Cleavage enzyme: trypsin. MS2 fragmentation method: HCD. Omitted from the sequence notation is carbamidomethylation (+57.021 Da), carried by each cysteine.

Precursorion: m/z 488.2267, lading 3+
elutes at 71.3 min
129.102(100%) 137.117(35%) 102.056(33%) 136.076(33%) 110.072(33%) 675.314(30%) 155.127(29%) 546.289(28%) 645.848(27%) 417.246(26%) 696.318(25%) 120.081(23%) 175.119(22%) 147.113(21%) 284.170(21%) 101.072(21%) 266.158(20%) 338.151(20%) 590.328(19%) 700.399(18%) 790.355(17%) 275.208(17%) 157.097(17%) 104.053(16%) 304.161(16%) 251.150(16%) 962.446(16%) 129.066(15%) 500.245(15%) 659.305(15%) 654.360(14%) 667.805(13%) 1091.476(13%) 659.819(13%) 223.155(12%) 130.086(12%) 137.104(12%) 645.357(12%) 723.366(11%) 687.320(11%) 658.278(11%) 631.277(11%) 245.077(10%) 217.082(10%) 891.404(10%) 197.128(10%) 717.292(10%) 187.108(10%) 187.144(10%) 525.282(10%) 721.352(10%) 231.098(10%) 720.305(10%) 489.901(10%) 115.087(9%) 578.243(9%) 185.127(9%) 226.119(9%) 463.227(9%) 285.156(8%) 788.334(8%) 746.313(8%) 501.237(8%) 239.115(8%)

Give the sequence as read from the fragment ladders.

The precursor sits at m/z 488.2267 with charge 3+, so the neutral mass is 1461.658 Da.

Stepping through the y ions from the C-terminus, beginning from water plus a proton (19.018):
y1 175.119: +156.101 = R
y2 304.161: +129.042 = E
y3 417.246: +113.085 = L/I
y4 546.289: +129.043 = E
y6 790.355: +244.066 = a gap that fits D + E (order open)
y7 891.404: +101.049 = T
y8 962.446: +71.042 = A
y9 1091.476: +129.030 = E
Beyond the last y ion, up to the whole peptide (MH+): 371.19 = a gap, not read here

Series: b; read from: N-terminus; start: a proton (1.007):
b(n) 129.066: +128.059 = a gap that fits Q, or A + G (order open)
b(n) 501.237: +372.171 = perhaps W + W
b(n) 788.334: +287.097 = a gap, not read here

Across the two ladders, b 129.066 to the complement of y 1091.476: 243.13 = a gap that fits D + K, or R + S (order open)
Across the two ladders, b 788.334 to the complement of y 790.355: 115.02 = D
Across the two ladders, b 788.334 to the complement of y 546.289: 129.05 = E

So far the sequence reads {128.059}{243.13}EATDEELER, with masses in place of the unread parts. Each L may be isoleucine.

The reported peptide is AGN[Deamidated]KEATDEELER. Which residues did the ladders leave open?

128.059 = AG (calculated 128.059)
243.13 = N[Deamidated]K (calculated 243.122)
Calculated mass 1461.658 Da; observed 1461.658 Da.

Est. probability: 0.99
Annotation: immonium E (102.06), y4 (546.29), y3 (417.25), y12(2+) (696.32), y1 (175.12), a2 (101.07), y6 (790.36), y2 (304.16), y8 (962.45), b2 (129.07), y11(2+) (667.81), y9 (1091.48), y12-H2O(2+) (687.32), y7 (891.40), b8 (788.33), b5 (501.24)